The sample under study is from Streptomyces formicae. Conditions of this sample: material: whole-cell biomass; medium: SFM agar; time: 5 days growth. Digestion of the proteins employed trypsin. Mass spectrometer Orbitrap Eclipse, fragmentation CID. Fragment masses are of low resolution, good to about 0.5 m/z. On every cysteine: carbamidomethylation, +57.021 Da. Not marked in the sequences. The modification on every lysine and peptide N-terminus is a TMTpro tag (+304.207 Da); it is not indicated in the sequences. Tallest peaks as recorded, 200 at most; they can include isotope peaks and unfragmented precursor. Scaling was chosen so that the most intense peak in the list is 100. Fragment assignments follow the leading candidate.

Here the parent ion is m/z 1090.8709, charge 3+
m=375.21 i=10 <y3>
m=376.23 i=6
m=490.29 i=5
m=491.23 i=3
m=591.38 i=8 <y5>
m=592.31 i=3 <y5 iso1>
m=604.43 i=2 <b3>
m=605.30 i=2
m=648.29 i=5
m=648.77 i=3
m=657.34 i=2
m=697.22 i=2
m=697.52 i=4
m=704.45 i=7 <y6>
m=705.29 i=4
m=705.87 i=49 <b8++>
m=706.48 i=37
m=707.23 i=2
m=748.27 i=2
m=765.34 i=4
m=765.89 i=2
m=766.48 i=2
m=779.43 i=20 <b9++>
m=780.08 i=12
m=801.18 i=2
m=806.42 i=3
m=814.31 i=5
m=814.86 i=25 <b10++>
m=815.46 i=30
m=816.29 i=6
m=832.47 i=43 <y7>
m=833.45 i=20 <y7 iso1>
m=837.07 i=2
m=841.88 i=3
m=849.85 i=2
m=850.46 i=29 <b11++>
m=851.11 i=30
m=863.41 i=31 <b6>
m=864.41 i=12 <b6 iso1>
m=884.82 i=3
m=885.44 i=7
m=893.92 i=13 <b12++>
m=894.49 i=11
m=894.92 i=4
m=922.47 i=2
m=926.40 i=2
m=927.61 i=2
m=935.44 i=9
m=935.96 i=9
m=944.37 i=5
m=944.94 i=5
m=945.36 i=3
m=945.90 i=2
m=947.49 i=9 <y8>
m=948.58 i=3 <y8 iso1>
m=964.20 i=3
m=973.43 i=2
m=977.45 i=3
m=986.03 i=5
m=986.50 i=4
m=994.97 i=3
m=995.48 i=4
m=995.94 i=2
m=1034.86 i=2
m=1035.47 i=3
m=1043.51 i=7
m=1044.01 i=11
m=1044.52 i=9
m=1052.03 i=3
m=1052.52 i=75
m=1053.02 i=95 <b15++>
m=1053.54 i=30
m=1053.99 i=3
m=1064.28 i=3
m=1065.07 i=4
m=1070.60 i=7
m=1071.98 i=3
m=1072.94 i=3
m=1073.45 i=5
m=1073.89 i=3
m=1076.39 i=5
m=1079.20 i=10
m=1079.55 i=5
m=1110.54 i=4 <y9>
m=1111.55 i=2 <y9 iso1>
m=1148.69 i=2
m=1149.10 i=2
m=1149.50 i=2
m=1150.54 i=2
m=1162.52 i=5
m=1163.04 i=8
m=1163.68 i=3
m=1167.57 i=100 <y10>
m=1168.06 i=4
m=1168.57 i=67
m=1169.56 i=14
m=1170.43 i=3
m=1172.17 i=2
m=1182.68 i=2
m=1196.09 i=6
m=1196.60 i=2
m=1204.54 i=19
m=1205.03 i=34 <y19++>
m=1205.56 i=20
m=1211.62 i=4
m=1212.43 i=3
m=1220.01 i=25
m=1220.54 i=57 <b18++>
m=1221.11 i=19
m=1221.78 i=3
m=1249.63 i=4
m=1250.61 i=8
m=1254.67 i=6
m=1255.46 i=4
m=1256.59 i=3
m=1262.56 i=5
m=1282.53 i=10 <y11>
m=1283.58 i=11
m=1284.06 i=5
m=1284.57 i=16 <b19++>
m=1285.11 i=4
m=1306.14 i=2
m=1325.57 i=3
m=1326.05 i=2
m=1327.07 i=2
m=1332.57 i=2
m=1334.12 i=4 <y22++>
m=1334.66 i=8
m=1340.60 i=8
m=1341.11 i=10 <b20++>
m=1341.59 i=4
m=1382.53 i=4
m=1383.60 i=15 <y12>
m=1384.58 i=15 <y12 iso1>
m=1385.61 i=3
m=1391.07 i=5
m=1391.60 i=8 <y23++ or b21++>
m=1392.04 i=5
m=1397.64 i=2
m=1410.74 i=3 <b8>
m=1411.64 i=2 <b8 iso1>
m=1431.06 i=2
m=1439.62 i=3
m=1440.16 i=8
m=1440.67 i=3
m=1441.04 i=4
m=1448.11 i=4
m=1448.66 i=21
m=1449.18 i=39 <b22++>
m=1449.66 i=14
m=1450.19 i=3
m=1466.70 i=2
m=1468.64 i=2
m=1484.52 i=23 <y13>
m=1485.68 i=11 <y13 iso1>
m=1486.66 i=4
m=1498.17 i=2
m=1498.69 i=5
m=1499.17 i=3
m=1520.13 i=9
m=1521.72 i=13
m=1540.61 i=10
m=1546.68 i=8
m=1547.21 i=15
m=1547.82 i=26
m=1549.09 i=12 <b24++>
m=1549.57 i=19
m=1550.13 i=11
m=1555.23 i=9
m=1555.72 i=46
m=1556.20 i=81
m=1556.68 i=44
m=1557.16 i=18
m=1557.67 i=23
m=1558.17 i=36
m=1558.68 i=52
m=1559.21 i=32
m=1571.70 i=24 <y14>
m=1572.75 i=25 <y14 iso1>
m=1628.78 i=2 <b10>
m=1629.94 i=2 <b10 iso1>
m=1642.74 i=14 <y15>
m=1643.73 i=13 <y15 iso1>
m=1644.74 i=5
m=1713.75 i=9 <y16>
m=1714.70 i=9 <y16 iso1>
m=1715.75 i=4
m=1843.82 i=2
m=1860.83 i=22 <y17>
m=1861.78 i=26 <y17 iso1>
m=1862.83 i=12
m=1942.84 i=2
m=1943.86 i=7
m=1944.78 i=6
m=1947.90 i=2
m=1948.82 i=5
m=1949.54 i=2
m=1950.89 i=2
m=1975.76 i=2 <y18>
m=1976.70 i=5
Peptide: ANNGSDKDFAASTTDGYDQITDVTR (0.99)
Elemental formula: C125[13C]14H218N34[15N]4O52
Backbone bonds with an ion: 18 of 24
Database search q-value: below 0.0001
Source protein: Oligopeptide ABC transporter, periplasmic oligopeptide-binding protein OppA (KY5_0067, A0A291Q0Q4)
Species: Streptomyces formicae